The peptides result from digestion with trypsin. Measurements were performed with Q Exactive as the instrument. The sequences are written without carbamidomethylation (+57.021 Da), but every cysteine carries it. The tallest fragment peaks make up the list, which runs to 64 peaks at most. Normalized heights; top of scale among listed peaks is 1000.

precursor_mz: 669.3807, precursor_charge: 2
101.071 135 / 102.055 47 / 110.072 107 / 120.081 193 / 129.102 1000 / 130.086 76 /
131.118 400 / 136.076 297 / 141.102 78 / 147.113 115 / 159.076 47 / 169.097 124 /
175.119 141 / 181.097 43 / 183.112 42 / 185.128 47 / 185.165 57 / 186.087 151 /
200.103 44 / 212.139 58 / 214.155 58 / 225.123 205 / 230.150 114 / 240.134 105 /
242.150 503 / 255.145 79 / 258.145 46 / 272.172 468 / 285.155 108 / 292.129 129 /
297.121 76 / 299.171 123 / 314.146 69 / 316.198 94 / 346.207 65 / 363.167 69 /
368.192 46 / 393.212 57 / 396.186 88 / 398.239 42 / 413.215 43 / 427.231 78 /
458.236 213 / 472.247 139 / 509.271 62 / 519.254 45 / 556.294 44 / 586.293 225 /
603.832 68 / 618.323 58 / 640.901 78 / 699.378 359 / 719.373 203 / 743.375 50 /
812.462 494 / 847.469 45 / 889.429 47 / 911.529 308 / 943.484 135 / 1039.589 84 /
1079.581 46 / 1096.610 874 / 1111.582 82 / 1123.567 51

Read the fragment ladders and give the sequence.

Given a precursor m/z of 669.3807 and a charge of 2+, the neutral mass equals 1336.747 Da.

y ladder (C-terminus first), start = water + proton (19.018):
y1 175.119: +156.101 = R
y2 272.172: +97.053 = P
y 458.236: +186.064 = maybe W, or A + D, or E + G; order not shown
y 586.293: +128.057 = Q
y 699.378: +113.085 = L/I
y 812.462: +113.084 = L/I
y 911.529: +99.067 = V
y 1039.589: +128.060 = Q
y 1096.610: +57.021 = G
From the final y ion to the full peptide (MH+): 241.14 = maybe L/I + Q; order not shown

b fragments, read from the N-terminus, starting with one proton (1.007):
b2 242.150: +241.143 = maybe L/I + Q; order not shown
b3 299.171: +57.021 = G
b4 427.231: +128.060 = Q

The steps fix {241.143}GQVLLQ{186.064}PR, where a mass stands for residues that they leave open. Any L could be I.

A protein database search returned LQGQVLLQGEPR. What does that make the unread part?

The gap of 241.143 is LQ, calculated 241.143.
The gap of 186.064 is GE, calculated 186.064.
Whole peptide: calculated 1336.746 Da, measured 1336.747.

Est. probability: 99%
Identified fragments: 175.12 [y1], 272.17 [y2], 458.24 [y4], 586.29 [y5], 699.38 [y6], 812.46 [y7], 911.53 [y8], 1039.59 [y9], 1096.61 [y10], 242.15 [b2], 299.17 [b3], 427.23 [b4], 255.15 [y2-NH3], 1079.58 [y10-NH3], 603.83 [y11-H2O++], 225.12 [b2-NH3], 509.27 [b5-NH3], 214.16 [a2], 186.09 [int QG], 285.16 [int GQV], 314.15 [int QGQ], 398.24 [int GQVL], 413.22 [int QGQV], 101.07 [Imm-Q], 102.06 [Imm-E]
Another precursor seems to contribute: TKYQAAGYFEKPFEAQK [z=3] - 147.11 [y1], 230.15 [b2], 346.21 [y3], 393.21 [b3], 719.37 [y6], 847.47 [y7]